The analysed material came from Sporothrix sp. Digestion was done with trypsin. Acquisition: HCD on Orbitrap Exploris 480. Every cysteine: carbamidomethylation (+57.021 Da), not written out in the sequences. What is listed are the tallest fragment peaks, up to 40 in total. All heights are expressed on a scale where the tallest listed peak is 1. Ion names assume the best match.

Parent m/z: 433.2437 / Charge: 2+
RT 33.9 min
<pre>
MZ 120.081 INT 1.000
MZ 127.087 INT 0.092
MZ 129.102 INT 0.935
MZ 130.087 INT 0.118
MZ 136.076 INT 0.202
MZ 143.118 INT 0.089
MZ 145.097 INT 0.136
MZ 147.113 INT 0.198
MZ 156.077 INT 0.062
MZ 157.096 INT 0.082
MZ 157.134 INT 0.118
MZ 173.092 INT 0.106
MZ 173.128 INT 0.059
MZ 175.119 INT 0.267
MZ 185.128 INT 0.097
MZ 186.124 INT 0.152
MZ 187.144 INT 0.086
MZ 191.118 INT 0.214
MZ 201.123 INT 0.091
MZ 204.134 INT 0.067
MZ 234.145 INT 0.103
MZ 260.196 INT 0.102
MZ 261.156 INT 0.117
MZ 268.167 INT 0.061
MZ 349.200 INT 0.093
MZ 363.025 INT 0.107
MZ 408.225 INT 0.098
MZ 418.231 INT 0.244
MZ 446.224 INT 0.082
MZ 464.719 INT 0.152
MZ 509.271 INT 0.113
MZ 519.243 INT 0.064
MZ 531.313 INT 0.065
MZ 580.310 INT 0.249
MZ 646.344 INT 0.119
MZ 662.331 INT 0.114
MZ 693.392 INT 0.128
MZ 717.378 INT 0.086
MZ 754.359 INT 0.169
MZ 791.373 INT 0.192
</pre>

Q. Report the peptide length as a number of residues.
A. A total of 9 residues.

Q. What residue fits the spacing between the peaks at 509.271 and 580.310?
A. The difference is 71.039, which corresponds to alanine (A), residue mass 71.037.

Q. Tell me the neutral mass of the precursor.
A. Neutral mass = 2 × (m/z − 1.00728) = 864.473 Da.

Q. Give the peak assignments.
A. 147.113 -> y1, 204.134 -> y2, 261.156 -> y3, 408.225 -> y4, 509.271 -> y5, 580.310 -> y6, 693.392 -> y7, 173.092 -> b2, 129.102 -> y1-18, 130.087 -> y1-17, 186.124 -> y2-18, 268.167 -> b3-18, 145.097 -> a2, 120.081 -> Imm-F

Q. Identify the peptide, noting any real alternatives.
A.
* ATIATFGGK (prob. 0.99)

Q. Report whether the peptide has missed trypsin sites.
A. None present.

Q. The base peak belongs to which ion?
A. The peak at m/z 120.081 is the ion Imm-F, which here means the immonium ion of phenylalanine.